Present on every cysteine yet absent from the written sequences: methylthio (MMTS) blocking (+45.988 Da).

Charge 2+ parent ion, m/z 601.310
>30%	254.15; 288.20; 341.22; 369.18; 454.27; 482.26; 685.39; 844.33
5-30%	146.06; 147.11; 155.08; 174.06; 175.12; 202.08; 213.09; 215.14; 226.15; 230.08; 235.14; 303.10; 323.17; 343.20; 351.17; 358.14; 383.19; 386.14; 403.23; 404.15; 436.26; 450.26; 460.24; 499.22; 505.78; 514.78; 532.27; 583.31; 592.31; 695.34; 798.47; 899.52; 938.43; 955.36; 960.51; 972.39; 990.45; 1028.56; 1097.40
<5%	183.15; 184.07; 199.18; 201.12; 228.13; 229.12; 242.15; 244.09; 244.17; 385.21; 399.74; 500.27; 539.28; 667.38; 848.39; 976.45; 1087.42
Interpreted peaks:
- 147.11: y1+
- 460.24: y4+
- 685.39: y6+
- 343.20: y6++
- 798.47: y7+
- 399.74: y7++
- 899.52: y8+
- 450.26: y8++
- 1028.56: y9+
- 514.78: y9++
- 174.06: b1+
- 303.10: b2+
- 404.15: b3+
- 667.38: y6-H2O+
- 505.78: y9-H2O++
- 386.14: b3-H2O+
- 499.22: b4-H2O+
- 146.06: a1+
- 592.31: precursor-H2O++
- 539.28: int. PKPSE
Possible peptides:
* [Acetyl]-METLPKPSEK (99%)
Modifications: acetylation on the N-terminus
Bonds covered: 6 of 9
Order not shown by the fragments: P5-K6, P7-E9
Probably co-isolated: NDQCYEDIR [z=2] - y1+ 175.12, b2+ 230.08, y2+ 288.20, b3+ 358.14, y3+ 403.23, y4+ 532.27, y5+ 695.34, y6+ 844.33, y7+ 972.39, y8+ 1087.42

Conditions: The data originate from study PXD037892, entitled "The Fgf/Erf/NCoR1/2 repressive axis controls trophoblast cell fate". The sample is from Mus musculus. Conditions of this sample: strain: TSGFP trophoblast stem cell line; material: trophoblast stem cells; genotype: Tbl1x-3xFlag overexpression; treatment: PD0325901; dose: 3 µM; extract: anti-FLAG co-immunoprecipitation of nuclear extract, on-bead digest; method: Orbitrap Fusion Lumos. The protease used was trypsin. The fragmentation method was HCD.